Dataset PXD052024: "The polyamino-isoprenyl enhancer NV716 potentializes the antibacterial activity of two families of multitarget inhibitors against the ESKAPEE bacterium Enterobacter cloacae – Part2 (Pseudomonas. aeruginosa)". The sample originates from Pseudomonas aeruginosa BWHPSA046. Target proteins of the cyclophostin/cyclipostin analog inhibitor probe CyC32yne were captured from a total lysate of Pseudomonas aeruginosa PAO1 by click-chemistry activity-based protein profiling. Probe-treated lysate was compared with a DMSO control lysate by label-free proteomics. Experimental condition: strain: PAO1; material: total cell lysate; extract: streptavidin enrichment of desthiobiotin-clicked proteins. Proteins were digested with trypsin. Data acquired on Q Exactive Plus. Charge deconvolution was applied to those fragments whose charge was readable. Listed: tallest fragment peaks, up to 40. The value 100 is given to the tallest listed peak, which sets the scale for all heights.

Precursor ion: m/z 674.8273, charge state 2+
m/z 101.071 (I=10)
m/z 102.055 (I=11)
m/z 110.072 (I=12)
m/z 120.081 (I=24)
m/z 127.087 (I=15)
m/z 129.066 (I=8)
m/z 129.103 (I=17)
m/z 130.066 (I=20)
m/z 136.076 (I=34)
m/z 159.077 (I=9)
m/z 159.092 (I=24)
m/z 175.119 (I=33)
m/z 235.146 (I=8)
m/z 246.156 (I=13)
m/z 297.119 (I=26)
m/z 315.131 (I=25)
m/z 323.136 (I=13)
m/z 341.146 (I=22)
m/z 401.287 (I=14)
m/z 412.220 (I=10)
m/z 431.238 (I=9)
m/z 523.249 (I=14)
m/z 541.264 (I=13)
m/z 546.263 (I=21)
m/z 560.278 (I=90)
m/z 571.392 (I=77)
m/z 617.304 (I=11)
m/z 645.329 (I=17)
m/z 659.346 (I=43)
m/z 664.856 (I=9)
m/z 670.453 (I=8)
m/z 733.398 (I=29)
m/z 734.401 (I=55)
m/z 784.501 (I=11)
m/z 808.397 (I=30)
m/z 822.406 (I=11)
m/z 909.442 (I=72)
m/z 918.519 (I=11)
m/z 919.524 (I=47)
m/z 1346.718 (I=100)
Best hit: (pyro)-QATGVTYVDAQGR
Confidence: 99%
Molecular formula: C57H89N17O21 | Monoisotopic mass: 1347.6419 Da | Matched intensity: 30% | Cleavages seen: 7 of 12
Assignments:
ion	m/z
imm Q	101.071
imm Y	136.076
y1	175.119
int DAQ	315.131
b4-H2O	323.136
b4	341.146
y4	431.238
b6-H2O	523.249
b6	541.264
y5	546.263
y6	645.329
y7	808.397
y8	909.442